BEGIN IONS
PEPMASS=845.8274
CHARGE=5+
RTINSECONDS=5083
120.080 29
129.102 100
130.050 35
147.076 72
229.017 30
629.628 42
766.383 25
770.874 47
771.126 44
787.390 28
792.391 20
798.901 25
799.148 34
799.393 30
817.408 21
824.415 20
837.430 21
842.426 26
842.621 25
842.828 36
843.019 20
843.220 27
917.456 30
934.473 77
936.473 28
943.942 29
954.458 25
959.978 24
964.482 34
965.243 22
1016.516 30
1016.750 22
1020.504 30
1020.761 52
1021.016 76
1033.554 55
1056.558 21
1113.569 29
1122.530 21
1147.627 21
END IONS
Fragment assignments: 147.076 (y1); 934.473 (y8); 1033.554 (y9); 1113.569 (y19^2); 954.458 (b9); 943.942 (b17^2); 629.628 (b17^3); 1122.530 (b20^2); 130.050 (y1-NH3); 917.456 (y8-NH3); 1016.516 (y9-NH3); 842.426 (precursor-NH3^5); 120.080 (immonium F); 842.621 (precursor-NH3^5 isotope); 842.828 (precursor-NH3^5 2nd isotope)
Peptide: KAC[+57.0215]VVHGSDLKDMTSEQLDEILKNHTEIVFARTSPQQ
Confidence: uncertain
Measured neutral mass: 4224.101 Da

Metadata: The sample under study is from Homo sapiens. Sample details: material: frontal cortex; clinical group: Alzheimer's disease. Proteolysis: Lys-N. The mass spectrometer used was Orbitrap Eclipse, with HCD as the fragmentation method.